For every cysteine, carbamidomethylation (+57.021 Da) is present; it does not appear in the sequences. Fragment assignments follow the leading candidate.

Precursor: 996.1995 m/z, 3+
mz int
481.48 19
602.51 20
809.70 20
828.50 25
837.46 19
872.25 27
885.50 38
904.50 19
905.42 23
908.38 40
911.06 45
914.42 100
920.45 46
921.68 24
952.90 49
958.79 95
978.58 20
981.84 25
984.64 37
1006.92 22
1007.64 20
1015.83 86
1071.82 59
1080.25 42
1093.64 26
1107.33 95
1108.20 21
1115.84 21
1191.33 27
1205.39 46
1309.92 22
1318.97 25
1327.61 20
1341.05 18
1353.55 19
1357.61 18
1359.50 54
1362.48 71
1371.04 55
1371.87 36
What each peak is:
y_9: 828.50
y_25^2: 1309.92
y_26^2 +V: 1359.50
b_8^2: 481.48
b_18^2: 1015.83
b_19^2 +E: 1080.25
b_20^2 +A: 1115.84
b_22^3 +PV: 809.70
b_26^3: 920.45
b_11-NH3: 1357.61
b_17^2 or y_27^3: 958.79
Call: LRVVAHREQREGSLQVGNEAPVTGSSPL - 90%
Modifications: none
Formula: C126H212N42O42
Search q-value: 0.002
From protein: Agrin (AGRN, O00468)
Neutral mass: 2985.577 Da

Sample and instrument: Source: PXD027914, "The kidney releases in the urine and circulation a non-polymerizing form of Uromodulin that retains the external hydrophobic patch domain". Sample organism: Homo sapiens. Sample conditions: method: Orbitrap Fusion Lumos, chymotrypsin digest, CID. Digestion was done with chymotrypsin. Precursor fragmentation: CID. MS2 resolution: low (0.5 m/z tolerance).